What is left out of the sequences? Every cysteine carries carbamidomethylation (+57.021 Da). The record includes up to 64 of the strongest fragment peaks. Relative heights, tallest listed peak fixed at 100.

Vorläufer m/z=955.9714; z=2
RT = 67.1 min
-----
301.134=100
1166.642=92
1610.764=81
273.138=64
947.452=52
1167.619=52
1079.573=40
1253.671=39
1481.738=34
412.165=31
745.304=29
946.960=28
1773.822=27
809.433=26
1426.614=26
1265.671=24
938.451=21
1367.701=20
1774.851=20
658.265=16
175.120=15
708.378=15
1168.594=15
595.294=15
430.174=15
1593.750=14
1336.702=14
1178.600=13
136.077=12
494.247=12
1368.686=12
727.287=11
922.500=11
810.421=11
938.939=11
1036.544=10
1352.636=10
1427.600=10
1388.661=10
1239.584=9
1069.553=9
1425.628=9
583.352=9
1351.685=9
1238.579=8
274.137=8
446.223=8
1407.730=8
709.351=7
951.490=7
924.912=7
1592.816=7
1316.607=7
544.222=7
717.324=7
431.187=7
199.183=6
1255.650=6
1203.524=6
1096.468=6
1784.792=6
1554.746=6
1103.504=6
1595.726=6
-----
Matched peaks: Y immonium (136.077), y_1 (175.120), a_2 (273.138), b_2 (301.134), b_3-H2O (412.165), b_3 (430.174), y_4 (494.247), b_4 (544.222), y_5 (595.294), b_5 (658.265), y_6 (708.378), b_12²⁺ (709.351), b_6-H2O (727.287), b_6 (745.304), y_7 (809.433), y_8 (922.500), prec-H2O²⁺ (946.960), prec-NH3²⁺ (947.452), y_9 (1069.553), y_10 (1166.642), b_10 (1203.524), y_11 (1253.671), b_11 (1316.607), y_12 (1367.701), y_13 (1481.738), y_14-H2O (1592.816), y_14-NH3 (1593.750), y_14 (1610.764), y_15 (1773.822)
Proposed peptide: HYENNSPFLTITSMTR
Confidence in the match: very high
PTMs: none
Formula: C83H127N23O27S
Theoretical neutral mass: 1909.8992 Da
Explained intensity: 65%
Backbone bonds with an ion: 13 of 15
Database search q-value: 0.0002
Taxon: Homo sapiens
Neutral mass: 1909.928 Da

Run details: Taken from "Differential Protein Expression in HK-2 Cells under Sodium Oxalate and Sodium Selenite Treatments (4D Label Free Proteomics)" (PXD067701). Taxonomy: Homo sapiens. The sample: strain: HK-2; material: cells. Cleaved with trypsin. Fragmentation by HCD; spectra measured on Q Exactive.